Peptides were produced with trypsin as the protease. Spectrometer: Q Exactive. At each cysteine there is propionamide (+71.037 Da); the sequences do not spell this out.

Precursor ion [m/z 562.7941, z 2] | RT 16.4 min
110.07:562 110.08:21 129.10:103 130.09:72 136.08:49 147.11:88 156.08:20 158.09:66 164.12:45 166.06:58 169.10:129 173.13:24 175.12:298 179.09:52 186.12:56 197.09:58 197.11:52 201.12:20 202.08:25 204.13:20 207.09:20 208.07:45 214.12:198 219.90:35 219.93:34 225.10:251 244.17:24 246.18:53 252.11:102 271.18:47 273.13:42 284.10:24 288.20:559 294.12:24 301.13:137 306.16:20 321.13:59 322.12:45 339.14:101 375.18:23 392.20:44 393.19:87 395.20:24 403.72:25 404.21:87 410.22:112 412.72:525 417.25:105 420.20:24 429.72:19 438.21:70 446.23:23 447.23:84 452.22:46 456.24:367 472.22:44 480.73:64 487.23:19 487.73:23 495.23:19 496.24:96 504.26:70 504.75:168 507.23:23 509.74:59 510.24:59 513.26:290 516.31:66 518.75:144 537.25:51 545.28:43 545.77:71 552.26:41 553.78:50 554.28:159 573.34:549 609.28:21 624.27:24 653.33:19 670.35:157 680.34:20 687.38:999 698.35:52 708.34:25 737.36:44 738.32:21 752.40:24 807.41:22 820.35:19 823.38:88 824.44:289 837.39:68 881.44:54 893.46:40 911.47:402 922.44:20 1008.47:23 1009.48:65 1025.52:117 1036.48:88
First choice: VNSHNGVELR - confident
Elemental formula: C46H77N17O16
Monoisotopic mass: 1123.5734 Da
Bonds covered: 9 of 9
Precursor neutral mass: 1123.574 Da
Residues whose order the peaks leave open: none
Fragment assignments:
110.07	imm. H
158.09	y1-NH3
175.12	y1
186.12	a2
197.09	b2-NH3
197.11	SH-CO internal
202.08	NS internal
207.09	SH-H2O internal
214.12	b2
225.10	SH internal
252.11	HN internal
271.18	y2-NH3
288.20	y2
321.13	NSH-H2O internal
339.14	NSH internal
403.72	y7-H2O^2
404.21	y7-NH3^2
410.22	a4
412.72	y7^2
417.25	y3
420.20	b4-H2O
438.21	b4
447.23	y8-H2O^2
456.24	y8^2
504.26	y9-H2O^2
504.75	y9-NH3^2
513.26	y9^2
516.31	y4
552.26	b5
553.78	precursor-H2O^2
554.28	precursor-NH3^2
573.34	y5
609.28	b6
670.35	y6-NH3
680.34	a7
687.38	y6
708.34	b7
807.41	y7-NH3
820.35	b8-NH3
824.44	y7
837.39	b8
893.46	y8-H2O
911.47	y8
1025.52	y9